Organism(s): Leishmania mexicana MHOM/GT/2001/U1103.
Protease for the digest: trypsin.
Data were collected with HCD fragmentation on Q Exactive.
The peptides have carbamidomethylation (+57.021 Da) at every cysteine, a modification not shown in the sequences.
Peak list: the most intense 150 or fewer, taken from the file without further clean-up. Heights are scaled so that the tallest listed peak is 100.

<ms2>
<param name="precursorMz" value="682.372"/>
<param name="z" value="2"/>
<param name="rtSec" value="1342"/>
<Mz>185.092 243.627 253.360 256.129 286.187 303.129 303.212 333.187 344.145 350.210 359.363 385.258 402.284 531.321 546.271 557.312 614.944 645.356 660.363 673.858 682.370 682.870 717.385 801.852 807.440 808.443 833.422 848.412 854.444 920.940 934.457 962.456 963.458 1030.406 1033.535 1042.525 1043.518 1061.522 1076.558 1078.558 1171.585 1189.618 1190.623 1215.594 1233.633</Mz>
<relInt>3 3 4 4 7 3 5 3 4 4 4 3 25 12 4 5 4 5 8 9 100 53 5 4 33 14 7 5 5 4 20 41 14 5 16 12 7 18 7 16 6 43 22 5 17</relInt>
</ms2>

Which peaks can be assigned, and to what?
682.370 parent 2+, 682.870 parent 2+ isotope, 1189.618 b10, 962.456 b8, 807.440 y6, 402.284 y3, 1190.623 b10 isotope, 934.457 a8, 1061.522 b9, 1233.633 y10-NH3, 1033.535 a9, 963.458 b8 isotope, 808.443 y6 isotope, 531.321 y4, 673.858 parent-NH3 2+, 660.363 y5, 833.422 b7, 286.187 y2-NH3, 1171.585 b10-H2O, 557.312 b5, 303.212 y2, 385.258 y3-NH3

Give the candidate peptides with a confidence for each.
LGTERFEEVKR, 0.99

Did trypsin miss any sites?
2, after R5 and K10.

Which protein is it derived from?
Paraflagellar rod protein 2C (LMXM_16_1430, E9AQV6), residues 422 to 432.

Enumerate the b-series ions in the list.
b5, b7, b8, b9 and b10.